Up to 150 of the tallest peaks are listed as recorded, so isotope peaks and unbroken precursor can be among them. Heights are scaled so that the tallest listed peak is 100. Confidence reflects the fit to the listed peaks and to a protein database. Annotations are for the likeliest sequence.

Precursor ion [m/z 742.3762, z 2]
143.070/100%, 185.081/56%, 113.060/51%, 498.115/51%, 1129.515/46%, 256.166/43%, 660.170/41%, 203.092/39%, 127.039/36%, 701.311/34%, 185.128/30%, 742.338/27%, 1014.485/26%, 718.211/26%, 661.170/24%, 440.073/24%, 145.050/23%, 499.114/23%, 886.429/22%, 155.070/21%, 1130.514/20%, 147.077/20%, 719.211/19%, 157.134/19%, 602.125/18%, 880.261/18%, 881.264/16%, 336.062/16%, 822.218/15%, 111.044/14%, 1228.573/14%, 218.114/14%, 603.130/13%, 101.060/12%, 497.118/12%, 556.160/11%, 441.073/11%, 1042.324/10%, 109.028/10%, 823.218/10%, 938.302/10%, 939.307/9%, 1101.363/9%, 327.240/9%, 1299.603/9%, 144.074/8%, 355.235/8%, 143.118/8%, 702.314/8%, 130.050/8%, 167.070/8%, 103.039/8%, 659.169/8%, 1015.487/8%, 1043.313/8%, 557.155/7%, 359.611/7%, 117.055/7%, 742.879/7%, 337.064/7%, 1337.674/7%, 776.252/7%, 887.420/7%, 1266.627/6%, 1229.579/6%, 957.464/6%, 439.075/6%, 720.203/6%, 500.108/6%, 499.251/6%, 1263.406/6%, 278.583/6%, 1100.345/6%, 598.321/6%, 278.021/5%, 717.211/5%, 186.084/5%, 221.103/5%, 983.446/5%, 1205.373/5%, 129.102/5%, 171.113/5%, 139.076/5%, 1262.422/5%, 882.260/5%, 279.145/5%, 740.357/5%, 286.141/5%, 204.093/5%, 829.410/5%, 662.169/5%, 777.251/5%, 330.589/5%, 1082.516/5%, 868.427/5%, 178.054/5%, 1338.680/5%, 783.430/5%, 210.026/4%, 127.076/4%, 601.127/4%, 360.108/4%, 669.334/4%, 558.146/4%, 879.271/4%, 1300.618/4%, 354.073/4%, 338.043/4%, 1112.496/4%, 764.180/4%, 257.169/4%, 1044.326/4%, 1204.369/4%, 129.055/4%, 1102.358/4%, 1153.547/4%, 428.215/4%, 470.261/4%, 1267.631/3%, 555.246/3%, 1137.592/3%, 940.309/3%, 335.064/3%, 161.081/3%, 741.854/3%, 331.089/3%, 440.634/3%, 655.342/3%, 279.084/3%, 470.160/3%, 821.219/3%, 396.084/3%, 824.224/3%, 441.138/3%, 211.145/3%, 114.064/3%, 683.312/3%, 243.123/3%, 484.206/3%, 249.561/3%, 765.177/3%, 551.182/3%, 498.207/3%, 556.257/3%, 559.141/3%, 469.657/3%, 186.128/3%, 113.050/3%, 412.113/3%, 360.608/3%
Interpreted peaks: y1 (147.077) | y2 (218.114) | y7 (701.311) | y8 (829.410) | y9 (886.429) | y10 (957.464) | y11 (1014.485) | y12 (1129.515) | y13 (1228.573) | b2 (185.128) | b3 (256.166) | b4 (355.235) | b5 (470.261) | b7 (598.321) | b8 (655.342) | b9 (783.430) | b13 (1137.592) | b14 (1266.627) | b15 (1337.674) | b15(2+) (669.334) | y1-17 (130.050) | y9-18 (868.427) | y12-17 (1112.496) | y12-18(2+) (556.257) | a2 (157.134) | a4 (327.240) | int(AVD) (286.141) | int(PGAEE) (484.206) | b3+i (257.169) | y7+i (702.314) | y11+i (1015.487) | y12+i (1130.514) | y13+i (1229.579) | b14+i (1267.631) | b15+i (1338.680)
Leading candidate: ALAVDGAGKPGAEEAQ
Probability: 0.99
Competing matches: none
Modified residues: none
Elemental formula: C62H102N18O24
Theoretical neutral mass: 1482.7314 Da
Precursor error: +4.3 ppm
Explained intensity: 26%
Cleavages seen: 11 of 15
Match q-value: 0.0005
Protein: Chromogranin-A (CHGA, P10645)
Residues: 274-289
Species: Homo sapiens
Order not fixed by the main ion series: A1-L2, P10-E13

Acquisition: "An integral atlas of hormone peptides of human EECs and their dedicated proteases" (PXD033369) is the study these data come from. This one is from Homo sapiens. Sample conditions: genotype: wild type. The peptides under study were measured in the absence of a protease digestion step. The instrument in this experiment was Orbitrap Exploris 480.